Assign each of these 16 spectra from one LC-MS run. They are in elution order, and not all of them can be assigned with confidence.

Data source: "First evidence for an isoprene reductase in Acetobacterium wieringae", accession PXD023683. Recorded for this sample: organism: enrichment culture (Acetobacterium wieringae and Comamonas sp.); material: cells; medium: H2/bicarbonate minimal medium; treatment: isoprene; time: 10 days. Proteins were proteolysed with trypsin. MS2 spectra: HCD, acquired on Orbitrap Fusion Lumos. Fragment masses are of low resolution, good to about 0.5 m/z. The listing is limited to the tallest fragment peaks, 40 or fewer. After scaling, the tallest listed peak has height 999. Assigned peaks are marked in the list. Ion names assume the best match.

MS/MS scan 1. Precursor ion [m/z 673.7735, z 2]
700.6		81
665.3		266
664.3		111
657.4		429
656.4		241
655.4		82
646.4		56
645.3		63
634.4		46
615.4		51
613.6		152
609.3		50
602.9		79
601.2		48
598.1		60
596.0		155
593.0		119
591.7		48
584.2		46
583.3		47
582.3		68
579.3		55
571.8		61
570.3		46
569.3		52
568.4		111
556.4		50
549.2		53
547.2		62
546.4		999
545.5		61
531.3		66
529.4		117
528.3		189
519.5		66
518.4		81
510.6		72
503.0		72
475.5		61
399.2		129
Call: no confident match

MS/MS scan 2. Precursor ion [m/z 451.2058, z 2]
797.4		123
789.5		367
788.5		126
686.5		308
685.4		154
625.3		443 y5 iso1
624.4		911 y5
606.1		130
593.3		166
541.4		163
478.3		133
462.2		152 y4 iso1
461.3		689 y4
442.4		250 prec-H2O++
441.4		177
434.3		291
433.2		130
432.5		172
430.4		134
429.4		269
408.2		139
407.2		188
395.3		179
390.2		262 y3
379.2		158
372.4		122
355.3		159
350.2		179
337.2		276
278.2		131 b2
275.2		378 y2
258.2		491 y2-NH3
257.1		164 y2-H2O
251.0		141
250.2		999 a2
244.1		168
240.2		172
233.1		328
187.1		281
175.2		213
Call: NYYADQK [0.70]

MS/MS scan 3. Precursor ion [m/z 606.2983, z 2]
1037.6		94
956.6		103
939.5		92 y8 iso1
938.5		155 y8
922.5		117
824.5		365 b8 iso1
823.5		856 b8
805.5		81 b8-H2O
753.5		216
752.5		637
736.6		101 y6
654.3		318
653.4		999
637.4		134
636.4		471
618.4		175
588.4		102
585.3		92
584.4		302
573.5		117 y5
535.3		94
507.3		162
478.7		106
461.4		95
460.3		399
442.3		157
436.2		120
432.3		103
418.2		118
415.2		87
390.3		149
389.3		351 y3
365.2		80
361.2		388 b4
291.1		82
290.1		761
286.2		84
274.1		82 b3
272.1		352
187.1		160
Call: SGESDYAINKK [0.45]

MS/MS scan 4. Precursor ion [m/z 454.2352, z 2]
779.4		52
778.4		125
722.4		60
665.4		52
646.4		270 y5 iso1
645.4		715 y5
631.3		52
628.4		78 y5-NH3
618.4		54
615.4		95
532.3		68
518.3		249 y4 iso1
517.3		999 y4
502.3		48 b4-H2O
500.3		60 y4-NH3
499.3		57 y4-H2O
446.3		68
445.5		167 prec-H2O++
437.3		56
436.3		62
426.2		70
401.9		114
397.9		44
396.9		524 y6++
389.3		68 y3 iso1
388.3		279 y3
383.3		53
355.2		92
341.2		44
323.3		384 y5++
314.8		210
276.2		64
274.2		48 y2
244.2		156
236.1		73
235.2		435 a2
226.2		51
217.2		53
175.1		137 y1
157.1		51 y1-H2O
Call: DFKENVR [0.98]
Bonds covered: 6 of 6

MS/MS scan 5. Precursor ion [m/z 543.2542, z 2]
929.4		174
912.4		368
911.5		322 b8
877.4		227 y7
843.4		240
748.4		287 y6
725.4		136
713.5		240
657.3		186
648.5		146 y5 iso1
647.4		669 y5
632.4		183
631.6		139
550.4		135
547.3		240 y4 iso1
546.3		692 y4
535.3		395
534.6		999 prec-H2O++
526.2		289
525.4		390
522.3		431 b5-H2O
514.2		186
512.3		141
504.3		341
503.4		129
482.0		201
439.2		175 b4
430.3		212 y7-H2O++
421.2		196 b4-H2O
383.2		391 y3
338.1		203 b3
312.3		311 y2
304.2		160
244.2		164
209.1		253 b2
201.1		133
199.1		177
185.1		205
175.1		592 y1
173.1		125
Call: [-17.0265]-QPETTYAHR [0.98]
Bonds covered: 7 of 8

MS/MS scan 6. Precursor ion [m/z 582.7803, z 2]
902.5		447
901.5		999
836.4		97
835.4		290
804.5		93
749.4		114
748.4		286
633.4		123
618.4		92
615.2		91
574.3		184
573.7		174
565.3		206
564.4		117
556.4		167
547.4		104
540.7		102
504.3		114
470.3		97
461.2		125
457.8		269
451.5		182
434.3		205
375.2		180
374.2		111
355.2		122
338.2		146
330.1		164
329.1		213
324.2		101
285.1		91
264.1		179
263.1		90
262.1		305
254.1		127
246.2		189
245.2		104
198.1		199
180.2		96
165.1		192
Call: unassigned

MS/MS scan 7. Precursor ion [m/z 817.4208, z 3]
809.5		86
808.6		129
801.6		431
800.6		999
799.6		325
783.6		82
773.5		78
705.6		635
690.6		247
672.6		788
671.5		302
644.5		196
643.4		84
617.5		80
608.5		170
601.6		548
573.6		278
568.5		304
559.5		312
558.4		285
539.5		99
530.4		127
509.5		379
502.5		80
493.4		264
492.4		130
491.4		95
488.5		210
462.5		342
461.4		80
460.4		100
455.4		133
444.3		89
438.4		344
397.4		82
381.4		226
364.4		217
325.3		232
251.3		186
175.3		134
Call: no reliable match

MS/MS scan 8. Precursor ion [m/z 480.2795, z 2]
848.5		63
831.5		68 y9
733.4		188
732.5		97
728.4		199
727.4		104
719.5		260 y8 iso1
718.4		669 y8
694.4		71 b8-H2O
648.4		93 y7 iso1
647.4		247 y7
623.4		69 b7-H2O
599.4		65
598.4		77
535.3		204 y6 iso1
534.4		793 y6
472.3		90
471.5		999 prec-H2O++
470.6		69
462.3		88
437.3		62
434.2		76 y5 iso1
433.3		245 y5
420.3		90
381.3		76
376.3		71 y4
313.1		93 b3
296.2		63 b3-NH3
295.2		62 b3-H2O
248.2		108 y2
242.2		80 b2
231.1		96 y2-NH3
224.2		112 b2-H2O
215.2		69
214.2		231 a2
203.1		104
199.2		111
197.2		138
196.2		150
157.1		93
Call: QLAITGGATK [0.99]
Bonds covered: 7 of 9

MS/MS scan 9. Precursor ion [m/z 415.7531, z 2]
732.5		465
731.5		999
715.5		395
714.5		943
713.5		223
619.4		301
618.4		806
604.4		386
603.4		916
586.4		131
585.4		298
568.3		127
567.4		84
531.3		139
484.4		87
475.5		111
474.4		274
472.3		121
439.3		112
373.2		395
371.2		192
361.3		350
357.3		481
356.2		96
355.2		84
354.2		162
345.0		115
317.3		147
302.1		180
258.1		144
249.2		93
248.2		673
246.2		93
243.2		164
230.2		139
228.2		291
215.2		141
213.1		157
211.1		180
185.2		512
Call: unidentified

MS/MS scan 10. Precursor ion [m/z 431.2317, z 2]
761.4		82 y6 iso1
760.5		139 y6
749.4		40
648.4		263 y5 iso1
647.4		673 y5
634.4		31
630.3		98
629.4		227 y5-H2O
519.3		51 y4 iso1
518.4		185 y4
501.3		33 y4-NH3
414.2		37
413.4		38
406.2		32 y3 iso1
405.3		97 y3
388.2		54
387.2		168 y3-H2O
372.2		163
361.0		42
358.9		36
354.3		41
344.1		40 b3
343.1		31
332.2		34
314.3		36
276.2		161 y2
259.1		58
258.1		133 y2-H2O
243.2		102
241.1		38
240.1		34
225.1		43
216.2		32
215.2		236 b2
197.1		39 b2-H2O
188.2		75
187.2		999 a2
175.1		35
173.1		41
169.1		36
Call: TLELEEK [0.90]
Bonds covered: 5 of 6

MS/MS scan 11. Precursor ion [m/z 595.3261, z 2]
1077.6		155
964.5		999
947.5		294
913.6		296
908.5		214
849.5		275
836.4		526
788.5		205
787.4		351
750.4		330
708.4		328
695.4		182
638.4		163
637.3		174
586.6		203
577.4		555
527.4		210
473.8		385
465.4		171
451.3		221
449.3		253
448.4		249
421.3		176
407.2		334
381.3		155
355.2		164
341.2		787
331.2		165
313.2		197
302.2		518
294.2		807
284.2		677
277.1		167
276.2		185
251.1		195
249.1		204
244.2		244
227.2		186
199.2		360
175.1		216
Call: unidentified

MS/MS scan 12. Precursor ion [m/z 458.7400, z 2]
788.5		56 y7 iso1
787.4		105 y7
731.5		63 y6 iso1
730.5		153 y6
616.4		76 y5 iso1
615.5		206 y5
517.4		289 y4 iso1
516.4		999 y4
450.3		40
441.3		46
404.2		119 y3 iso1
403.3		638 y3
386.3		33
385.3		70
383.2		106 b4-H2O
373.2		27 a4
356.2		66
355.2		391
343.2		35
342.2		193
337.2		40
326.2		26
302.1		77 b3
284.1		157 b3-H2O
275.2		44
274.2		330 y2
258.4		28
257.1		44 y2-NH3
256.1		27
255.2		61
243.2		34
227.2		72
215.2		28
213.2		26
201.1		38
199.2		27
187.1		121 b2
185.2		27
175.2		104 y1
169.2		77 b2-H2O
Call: EGDVIEVR [0.90]
Bonds covered: 7 of 7

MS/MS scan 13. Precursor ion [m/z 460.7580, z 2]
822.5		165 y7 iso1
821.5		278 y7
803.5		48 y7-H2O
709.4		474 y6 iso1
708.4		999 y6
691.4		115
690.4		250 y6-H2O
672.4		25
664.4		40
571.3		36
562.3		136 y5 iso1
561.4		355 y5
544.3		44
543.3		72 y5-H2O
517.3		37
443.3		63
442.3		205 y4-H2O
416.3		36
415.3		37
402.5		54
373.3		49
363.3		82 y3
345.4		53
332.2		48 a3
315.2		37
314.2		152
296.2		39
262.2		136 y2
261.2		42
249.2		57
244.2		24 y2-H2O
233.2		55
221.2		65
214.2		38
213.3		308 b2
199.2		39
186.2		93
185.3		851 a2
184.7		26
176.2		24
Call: VLFTPTDK [0.95]
Bonds covered: 5 of 7

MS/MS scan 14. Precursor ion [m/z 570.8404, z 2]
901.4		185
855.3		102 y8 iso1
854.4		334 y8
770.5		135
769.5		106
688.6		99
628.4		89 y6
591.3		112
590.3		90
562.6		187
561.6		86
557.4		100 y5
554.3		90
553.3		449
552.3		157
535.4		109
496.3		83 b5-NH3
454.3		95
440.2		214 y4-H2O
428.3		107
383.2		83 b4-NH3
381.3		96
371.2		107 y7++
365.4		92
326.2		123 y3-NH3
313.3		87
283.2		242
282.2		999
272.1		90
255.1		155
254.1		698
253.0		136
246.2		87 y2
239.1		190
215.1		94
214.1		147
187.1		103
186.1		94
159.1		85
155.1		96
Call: KTGLIAVDPAR [0.80]

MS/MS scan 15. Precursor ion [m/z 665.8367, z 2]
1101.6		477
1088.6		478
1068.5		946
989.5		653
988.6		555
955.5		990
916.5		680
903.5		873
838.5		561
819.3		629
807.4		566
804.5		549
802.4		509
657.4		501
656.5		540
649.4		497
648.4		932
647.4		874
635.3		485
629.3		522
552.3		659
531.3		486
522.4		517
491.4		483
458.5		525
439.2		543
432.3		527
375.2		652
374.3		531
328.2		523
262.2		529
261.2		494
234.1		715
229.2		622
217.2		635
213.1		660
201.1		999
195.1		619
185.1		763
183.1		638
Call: no confident match

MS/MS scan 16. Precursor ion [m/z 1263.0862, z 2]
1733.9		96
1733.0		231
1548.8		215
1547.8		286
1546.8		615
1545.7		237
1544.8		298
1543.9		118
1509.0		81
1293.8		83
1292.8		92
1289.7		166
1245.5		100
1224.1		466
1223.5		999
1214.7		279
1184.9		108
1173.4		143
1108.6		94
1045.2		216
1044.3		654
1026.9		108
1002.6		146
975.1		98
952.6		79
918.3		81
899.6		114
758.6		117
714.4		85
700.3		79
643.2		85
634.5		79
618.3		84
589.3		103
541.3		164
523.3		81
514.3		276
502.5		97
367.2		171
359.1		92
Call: no peptide assigned